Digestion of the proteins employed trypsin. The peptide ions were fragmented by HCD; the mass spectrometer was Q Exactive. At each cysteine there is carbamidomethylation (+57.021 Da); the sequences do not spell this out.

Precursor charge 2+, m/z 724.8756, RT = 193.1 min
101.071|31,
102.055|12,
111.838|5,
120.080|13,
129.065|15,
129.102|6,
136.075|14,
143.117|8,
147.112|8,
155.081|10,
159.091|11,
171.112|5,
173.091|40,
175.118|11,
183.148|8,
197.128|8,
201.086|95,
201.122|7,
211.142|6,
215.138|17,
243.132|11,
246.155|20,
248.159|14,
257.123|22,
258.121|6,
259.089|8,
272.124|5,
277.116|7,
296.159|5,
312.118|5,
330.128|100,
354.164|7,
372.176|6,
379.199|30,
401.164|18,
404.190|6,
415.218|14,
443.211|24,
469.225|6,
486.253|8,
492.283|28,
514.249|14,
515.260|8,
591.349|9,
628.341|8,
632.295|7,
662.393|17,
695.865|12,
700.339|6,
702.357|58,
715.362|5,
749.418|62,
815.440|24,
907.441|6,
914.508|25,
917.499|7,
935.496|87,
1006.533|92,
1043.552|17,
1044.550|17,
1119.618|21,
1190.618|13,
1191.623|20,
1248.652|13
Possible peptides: {"AEEIAWSAVIMTK": "almost certain"}
Formula: C65H105N15O20S
Matched intensity: 63%
Bonds covered: 11 of 12
Residues the ladder does not order: A1-E2
Annotated peaks:
immonium E: 102.055
y1-H2O: 129.102
internal AV-CO: 143.117
y1: 147.112
immonium W: 159.091
internal AV: 171.112
a2: 173.091
b2: 201.086
internal EI-CO: 215.138
internal EI: 243.132
y2: 248.159
internal AW: 258.121
internal EE: 259.089
b3-H2O: 312.118
b3: 330.128
internal EEI-H2O: 354.164
internal EEI: 372.176
y3: 379.199
a4: 415.218
b4: 443.211
a5: 486.253
y4: 492.283
b5: 514.249
y5: 591.349
y6: 662.393
y7: 749.418
y8: 935.496
y9: 1006.533
y10: 1119.618
y11: 1248.652